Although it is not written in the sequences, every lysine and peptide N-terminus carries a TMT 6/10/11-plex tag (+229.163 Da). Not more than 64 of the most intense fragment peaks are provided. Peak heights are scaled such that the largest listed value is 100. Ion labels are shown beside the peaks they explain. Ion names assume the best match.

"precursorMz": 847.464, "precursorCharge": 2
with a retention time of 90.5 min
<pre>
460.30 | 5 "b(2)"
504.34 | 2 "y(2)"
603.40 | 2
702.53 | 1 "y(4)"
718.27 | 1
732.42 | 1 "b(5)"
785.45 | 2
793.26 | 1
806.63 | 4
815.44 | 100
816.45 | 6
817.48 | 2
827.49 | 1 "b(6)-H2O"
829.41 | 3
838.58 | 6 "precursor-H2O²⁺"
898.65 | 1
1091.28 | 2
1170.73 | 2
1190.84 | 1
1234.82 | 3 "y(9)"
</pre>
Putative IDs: {"DDGNTIM[Oxidation]VVQK": "90%"}
Modifications: oxidation on M7 | Backbone bonds with an ion: 4 of 10 | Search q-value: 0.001

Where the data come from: Enzyme: trypsin. Acquired on Orbitrap Fusion Lumos with CID. The fragment scans are low resolution (about ±0.5 m/z).